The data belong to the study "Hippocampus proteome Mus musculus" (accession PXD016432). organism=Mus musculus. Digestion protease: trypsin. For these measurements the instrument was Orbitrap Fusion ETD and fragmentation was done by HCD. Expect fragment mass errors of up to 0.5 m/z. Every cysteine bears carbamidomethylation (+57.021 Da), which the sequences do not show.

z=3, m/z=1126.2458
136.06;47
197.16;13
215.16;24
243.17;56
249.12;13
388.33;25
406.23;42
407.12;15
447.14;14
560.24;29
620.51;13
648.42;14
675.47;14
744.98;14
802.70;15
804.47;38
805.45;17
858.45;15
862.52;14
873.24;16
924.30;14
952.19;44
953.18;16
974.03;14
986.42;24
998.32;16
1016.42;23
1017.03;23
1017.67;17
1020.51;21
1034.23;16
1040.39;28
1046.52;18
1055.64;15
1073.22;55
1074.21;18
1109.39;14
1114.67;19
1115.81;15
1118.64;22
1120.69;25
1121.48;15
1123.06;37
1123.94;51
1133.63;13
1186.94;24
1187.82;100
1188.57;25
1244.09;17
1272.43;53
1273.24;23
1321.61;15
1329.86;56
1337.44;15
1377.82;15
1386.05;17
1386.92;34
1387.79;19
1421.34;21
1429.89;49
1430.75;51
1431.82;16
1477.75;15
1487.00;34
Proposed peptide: ELYLSNNGIEVIEGLENNNKLTMLDIASNR
Confidence in the match: 99%
Modifications: none | Mass error: +5.2 ppm | Cleavages seen: 15 of 29 | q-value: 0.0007 | Protein: Protein phosphatase 1 regulatory subunit 7 (Ppp1r7, Q3UM45) | Position in protein: 257-286 | Protein's organism: Mus musculus
Marked peaks:
136.06;47 <Y immonium>
197.16;13 <none>
215.16;24 <a2>
243.17;56 <b2>
249.12;13 <none>
388.33;25 <b3-18>
406.23;42 <b3>
407.12;15 <b3 isotope>
447.14;14 <y4>
560.24;29 <y5>
620.51;13 <none>
648.42;14 <none>
675.47;14 <y6>
744.98;14 <none>
802.70;15 <y14^2+>
804.47;38 <none>
805.45;17 <none>
858.45;15 <none>
862.52;14 <none>
873.24;16 <none>
924.30;14 <none>
952.19;44 <y17^2+>
953.18;16 <none>
974.03;14 <none>
986.42;24 <none>
998.32;16 <none>
1016.42;23 <y18^2+>
1017.03;23 <none>
1017.67;17 <none>
1020.51;21 <y9>
1034.23;16 <none>
1040.39;28 <none>
1046.52;18 <none>
1055.64;15 <none>
1073.22;55 <y19^2+>
1074.21;18 <none>
1109.39;14 <none>
1114.67;19 <none>
1115.81;15 <none>
1118.64;22 <none>
1120.69;25 <none>
1121.48;15 <none>
1123.06;37 <y20^2+ or b20^2+>
1123.94;51 <none>
1133.63;13 <y10 or b10>
1186.94;24 <y21^2+>
1187.82;100 <none>
1188.57;25 <none>
1244.09;17 <y22^2+>
1272.43;53 <y23^2+>
1273.24;23 <none>
1321.61;15 <none>
1329.86;56 <none>
1337.44;15 <none>
1377.82;15 <none>
1386.05;17 <y25^2+>
1386.92;34 <none>
1387.79;19 <none>
1421.34;21 <none>
1429.89;49 <y26^2+>
1430.75;51 <none>
1431.82;16 <none>
1477.75;15 <none>
1487.00;34 <none>